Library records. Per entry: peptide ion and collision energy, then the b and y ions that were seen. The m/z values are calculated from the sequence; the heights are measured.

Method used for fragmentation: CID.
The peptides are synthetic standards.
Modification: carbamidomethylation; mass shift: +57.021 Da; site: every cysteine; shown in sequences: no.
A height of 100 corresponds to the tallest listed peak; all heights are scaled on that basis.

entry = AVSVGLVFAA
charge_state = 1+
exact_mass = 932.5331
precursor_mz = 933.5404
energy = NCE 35
Product m/z	Int.	annotation
407.229	1	y4
520.313	1	y5
527.319	13	b6
577.334	5	y6
626.387	36	b7
676.403	10	y7
763.435	21	y8
773.456	38	b8
844.493	100	b9
862.503	1	y9

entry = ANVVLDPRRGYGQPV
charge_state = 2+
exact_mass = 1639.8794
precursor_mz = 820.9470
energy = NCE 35
Product m/z	Int.	annotation
285.156	2	b3
515.283	100	y9^2+
612.335	2	b6
649.852	1	b12^2+
713.881	5	b13^2+
762.408	2	b14^2+
776.405	2	y7
1029.559	10	y9

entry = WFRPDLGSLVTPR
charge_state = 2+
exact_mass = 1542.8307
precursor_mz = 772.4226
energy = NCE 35
Product m/z	Int.	annotation
272.172	3	y2
334.155	2	b2
373.219	4	y3
472.288	4	y4
480.240	1	b8^2+
490.256	21	b3
527.798	7	y10^2+
536.782	1	b9^2+
585.372	4	y5
586.317	3	b10^2+
605.849	7	y11^2+
636.840	4	b11^2+
672.404	4	y6
679.383	6	y12^2+
685.367	5	b12^2+
702.336	96	b5
729.425	14	y7
815.420	5	b6
842.509	100	y8
872.441	2	b7
957.536	3	y9
959.473	4	b8
1054.589	60	y10
1072.557	6	b9
1171.626	12	b10
1272.674	13	b11

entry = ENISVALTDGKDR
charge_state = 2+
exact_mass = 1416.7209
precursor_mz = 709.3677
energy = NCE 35
Product m/z	Int.	annotation
244.093	9	b2
290.146	3	y2
357.177	6	b3
418.241	2	y3
438.233	3	y8^2+
444.209	2	b4
475.262	24	y4
487.767	2	y9^2+
531.283	18	y10^2+
543.277	3	b5
587.825	21	y11^2+
590.289	15	y5
614.314	5	b6
644.846	16	y12^2+
691.337	69	y6
727.398	3	b7
804.421	44	y7
828.446	2	b8
875.458	100	y8
943.473	3	b9
974.527	26	y9
1061.559	46	y10
1174.643	6	y11
1243.616	14	b12